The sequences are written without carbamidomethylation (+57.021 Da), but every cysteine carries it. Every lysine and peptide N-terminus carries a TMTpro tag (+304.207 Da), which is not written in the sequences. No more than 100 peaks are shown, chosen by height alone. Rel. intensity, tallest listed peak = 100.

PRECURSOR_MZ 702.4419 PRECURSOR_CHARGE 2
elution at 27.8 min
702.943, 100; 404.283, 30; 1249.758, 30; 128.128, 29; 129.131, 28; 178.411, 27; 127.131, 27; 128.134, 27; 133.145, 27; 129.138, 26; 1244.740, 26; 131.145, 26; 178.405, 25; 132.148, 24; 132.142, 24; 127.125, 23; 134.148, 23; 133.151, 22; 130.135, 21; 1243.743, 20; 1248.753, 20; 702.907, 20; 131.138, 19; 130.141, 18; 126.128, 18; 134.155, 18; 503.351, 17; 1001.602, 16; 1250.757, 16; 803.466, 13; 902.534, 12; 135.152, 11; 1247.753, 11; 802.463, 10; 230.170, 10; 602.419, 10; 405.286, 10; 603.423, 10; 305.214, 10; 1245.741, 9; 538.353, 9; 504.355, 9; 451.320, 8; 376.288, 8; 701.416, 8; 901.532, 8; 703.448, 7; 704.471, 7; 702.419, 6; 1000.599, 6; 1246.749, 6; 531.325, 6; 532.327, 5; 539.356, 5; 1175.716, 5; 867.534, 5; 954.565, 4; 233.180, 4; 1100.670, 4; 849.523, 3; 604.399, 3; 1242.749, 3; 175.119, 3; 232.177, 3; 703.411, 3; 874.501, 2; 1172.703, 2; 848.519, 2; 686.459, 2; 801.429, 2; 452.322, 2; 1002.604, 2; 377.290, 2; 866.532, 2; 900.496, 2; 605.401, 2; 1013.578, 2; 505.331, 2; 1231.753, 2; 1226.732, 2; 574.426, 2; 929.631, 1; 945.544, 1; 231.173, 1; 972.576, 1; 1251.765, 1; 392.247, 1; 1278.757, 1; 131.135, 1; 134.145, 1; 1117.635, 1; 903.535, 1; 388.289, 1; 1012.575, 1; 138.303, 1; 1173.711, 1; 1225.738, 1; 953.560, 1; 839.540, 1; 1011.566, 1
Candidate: VVVTYSK, fairly confident, 85%; or other, doubtful, 15%
PTMs: only the fixed ones
Elemental formula: C53[13C]14H112N10[15N]4O17
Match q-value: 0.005
Species: Homo sapiens
Order taken from the database: T4-Y5
Marked peaks: y1 +K (451.320), y2 +S (538.353), y4 +TY (802.463), y5 +V (901.532), y6 +V (1000.599), b1 +V (404.283), b2 +V (503.351), b3 +V (602.419), b5 +TY (866.532), b6 +S (953.560), b5-H2O (848.519), a1 (376.288), a3 (574.426), intact tag (305.214), reporter ion (126.128), reporter ion (127.125), reporter ion (127.131), reporter ion (128.128), reporter ion (128.134), reporter ion (129.131), reporter ion (129.138), reporter ion (130.135), reporter ion (130.141), reporter ion (131.135), reporter ion (131.138), reporter ion (131.145), reporter ion (132.142), reporter ion (132.148), reporter ion (133.145), reporter ion (133.151), reporter ion (134.145), reporter ion (134.148), reporter ion (134.155), reporter ion (135.152), a1 M+1 (377.290), b1 M+1 (405.286), y1 M+1 (452.322), b2 M+1 (504.355), y2 M+1 (539.356)

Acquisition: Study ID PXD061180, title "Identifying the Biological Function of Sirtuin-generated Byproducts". Organism of origin: Homo sapiens. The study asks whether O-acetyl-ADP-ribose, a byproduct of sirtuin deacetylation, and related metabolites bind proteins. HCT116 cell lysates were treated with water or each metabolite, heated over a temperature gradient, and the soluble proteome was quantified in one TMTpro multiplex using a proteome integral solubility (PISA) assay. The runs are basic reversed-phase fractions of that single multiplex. The sample: strain: HCT116; material: cell lysate; extract: soluble fraction after 48-58 °C heat gradient; multiplexed treatments: water control, O-acetyl-ADP-ribose, ADP-ribose, nicotinamide, NAD, AMP (1 mM each). Peptides were generated by digestion with trypsin. Precursors were fragmented using HCD; instrument: Orbitrap Fusion Lumos.